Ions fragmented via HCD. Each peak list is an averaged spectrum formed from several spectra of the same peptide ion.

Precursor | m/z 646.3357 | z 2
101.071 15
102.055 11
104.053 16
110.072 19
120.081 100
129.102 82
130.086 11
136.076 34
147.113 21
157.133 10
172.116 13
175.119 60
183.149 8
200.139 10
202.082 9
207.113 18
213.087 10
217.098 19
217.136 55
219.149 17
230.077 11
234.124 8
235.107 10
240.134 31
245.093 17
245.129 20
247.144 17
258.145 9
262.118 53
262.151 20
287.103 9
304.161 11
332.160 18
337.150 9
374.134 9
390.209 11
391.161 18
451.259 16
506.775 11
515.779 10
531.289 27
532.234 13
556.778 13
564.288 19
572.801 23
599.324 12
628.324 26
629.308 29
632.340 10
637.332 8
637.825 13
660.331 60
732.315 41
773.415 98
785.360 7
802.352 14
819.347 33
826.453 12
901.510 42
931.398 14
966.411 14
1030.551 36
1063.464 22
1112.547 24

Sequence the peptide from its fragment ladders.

Given a precursor m/z of 646.3357 and a charge of 2+, the neutral mass equals 1290.657 Da.

The y-ion series, read from the C-terminus, with a start of 19.018 (water plus a proton):
y1 175.119: +156.101 = R
y2 304.161: +129.042 = E
y4 531.289: +227.128 = a mass that would fit A + R, or L/I + N, or Q + V
y5 660.331: +129.042 = E
y6 773.415: +113.084 = L/I
y7 901.510: +128.095 = K
y8 1030.551: +129.041 = E
From the last y ion to the whole peptide (MH+): 261.11 = a mass that would fit F + N

Reading from the N-terminal end, the b series starts at a proton (1.007):
b2 262.118: +261.111 = a mass that would fit F + N
b3 391.161: +129.043 = E
b5 632.340: +241.179 = a mass that would fit K + L/I

Partial sequence: [261.111]EKLE[227.128]ER. Read L as L or I.

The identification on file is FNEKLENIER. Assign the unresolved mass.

The gap of 261.111 is FN, calculated 261.111.
The gap of 227.128 is NI, calculated 227.127.
Its calculated mass is 1290.657 Da, and the precursor gives 1290.657.

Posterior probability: 0.99
Peaks accounted for: immonium E 102.055, immonium F 120.081, y1 175.119, a2 234.124, internal EK-H2O 240.134, b2-NH3 245.093, internal EK 258.145, b2 262.118, y2 304.161, b3-NH3 374.134, b3 391.161, y7²⁺ 451.259, y8-H2O²⁺ 506.775, y8²⁺ 515.779, y4 531.289, y9-NH3²⁺ 564.288, y9²⁺ 572.801, b5 632.340, precursor-H2O²⁺ 637.332, precursor-NH3²⁺ 637.825, y5 660.331, y6 773.415, y7 901.510, y8 1030.551